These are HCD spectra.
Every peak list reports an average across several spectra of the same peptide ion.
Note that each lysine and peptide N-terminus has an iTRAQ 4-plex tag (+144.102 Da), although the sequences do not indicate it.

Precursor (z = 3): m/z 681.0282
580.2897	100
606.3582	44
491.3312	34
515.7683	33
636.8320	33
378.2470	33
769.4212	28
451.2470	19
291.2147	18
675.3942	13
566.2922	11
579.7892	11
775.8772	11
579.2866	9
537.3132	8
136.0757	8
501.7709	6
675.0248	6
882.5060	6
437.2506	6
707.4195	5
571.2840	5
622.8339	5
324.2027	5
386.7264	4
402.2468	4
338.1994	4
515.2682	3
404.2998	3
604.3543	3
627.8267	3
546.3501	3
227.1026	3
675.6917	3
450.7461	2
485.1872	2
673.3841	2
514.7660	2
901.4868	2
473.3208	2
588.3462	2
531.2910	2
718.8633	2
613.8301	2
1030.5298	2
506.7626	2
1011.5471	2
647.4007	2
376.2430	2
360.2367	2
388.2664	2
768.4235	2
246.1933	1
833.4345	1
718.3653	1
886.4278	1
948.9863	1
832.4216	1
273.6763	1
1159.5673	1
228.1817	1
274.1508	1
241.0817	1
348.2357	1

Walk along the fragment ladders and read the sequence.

The precursor sits at m/z 681.0282 with charge 3+, so the neutral mass is 2040.063 Da.

Reading the y ions from the C-terminus, with water plus a proton (19.018) as the start:
y1 291.2147: +272.1969 = K(+144.10)
y2 378.2470: +87.0323 = S
y3 491.3312: +113.0842 = L/I
y4 606.3582: +115.0270 = D
y5 769.4212: +163.0630 = Y
y6 882.5060: +113.0848 = L/I
y7 1011.5471: +129.0411 = E
Spacing between the final y ion and MH+: 1029.52 = a gap (residues unknown)

b ladder, read from the N-terminal end, beginning with a proton (1.007):
b1 274.1508: +273.1435 = E with the terminal +144.10
b2 546.3501: +272.1993 = K(+144.10)
b3 675.3942: +129.0441 = E
b5 901.4868: +226.0926 = maybe E + P; order not shown
b6 1030.5298: +129.0430 = E
b7 1159.5673: +129.0375 = E

That gives EKE[226.0926]EELYDLSK; these steps do not settle the rest. Leu and Ile weigh the same, so both are written L.

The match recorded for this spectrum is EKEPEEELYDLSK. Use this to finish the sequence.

- PE: calculated 226.095, observed 226.0926
Peptide mass: 2040.063 Da (calculated).

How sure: 99%
Ions assigned: 136.08 (Y immonium) | 227.10 (EP internal) | 273.68 (b(2)++) | 274.15 (b(1)) | 291.21 (y(1)) | 338.20 (b(3)++) | 360.24 (y(2)-H2O) | 378.25 (y(2)) | 386.73 (b(4)++) | 402.25 (KE internal) | 451.25 (b(5)++) | 473.32 (y(3)-H2O) | 485.19 (EPEE internal) | 491.33 (y(3)) | 506.76 (b(6)-H2O++) | 515.77 (b(6)++) | 546.35 (b(2)) | 571.28 (b(7)-H2O++) | 580.29 (b(7)++) | 588.35 (y(4)-H2O) | 606.36 (y(4)) | 627.83 (b(8)-H2O++) | 636.83 (b(8)++) | 647.40 (a(3)) | 675.02 (prec-H2O+++) | 675.39 (b(3)) | 718.37 (b(9)++) | 718.86 (b(9)++ M+1) | 769.42 (y(5)) | 775.88 (b(10)++) | 832.42 (b(11)++) | 882.51 (y(6)) | 901.49 (b(5)) | 1011.55 (y(7)) | 1030.53 (b(6)) | 1159.57 (b(7))